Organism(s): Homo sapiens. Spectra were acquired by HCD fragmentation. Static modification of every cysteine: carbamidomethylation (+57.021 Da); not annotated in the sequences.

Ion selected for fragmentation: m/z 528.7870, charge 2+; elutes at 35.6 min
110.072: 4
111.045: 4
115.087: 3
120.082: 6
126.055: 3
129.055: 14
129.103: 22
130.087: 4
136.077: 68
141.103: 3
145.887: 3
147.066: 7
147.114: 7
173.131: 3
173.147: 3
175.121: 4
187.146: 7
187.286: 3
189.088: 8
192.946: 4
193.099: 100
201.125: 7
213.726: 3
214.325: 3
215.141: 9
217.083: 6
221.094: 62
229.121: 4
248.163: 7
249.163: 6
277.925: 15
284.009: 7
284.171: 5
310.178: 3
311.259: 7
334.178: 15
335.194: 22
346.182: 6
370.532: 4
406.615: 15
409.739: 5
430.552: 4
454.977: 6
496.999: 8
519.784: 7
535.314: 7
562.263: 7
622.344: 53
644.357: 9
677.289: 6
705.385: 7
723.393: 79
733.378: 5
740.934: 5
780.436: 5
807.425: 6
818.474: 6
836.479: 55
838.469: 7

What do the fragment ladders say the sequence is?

At charge 2+, a precursor m/z of 528.7870 gives a neutral mass of 1055.559 Da.

y ladder, read from the C-terminal end, beginning with water plus a proton (19.018):
y1 147.114: +128.096 = K
y2 248.163: +101.049 = T
y3 335.194: +87.031 = S
y5 535.314: +200.120 = tentatively L/I + S, or T + V, order unknown
y6 622.344: +87.030 = S
y7 723.393: +101.049 = T
y8 836.479: +113.086 = L/I
Whole peptide (MH+) minus the last y ion: 220.09 = tentatively G + Y, order unknown

With a proton (1.007) as the starting point, the b ladder from the N-terminus reads:
b2 221.094: +220.087 = tentatively G + Y, order unknown
b3 334.178: +113.084 = L/I

Partial sequence: (220.087 Da)LTS(200.120 Da)STK. Each L may be isoleucine.

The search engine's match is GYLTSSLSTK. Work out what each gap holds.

- GY: calculated 220.085, observed 220.087
- SL: calculated 200.116, observed 200.120
Calculated mass 1055.550 Da; observed 1055.559 Da.

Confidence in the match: firm
Labelled peaks: [(129.103, "y1-H2O"), (130.087, "y1-NH3"), (136.077, "imm. Y"), (147.114, "y1"), (173.131, "int. SL-CO"), (187.146, "int. LT-CO"), (189.088, "int. TS"), (193.099, "a2"), (201.125, "int. SL"), (215.141, "int. LT"), (221.094, "b2"), (248.163, "y2"), (334.178, "b3"), (335.194, "y3"), (409.739, "y8-H2O++"), (519.784, "prec-H2O++"), (535.314, "y5"), (622.344, "y6"), (705.385, "y7-H2O"), (723.393, "y7"), (818.474, "y8-H2O"), (836.479, "y8")]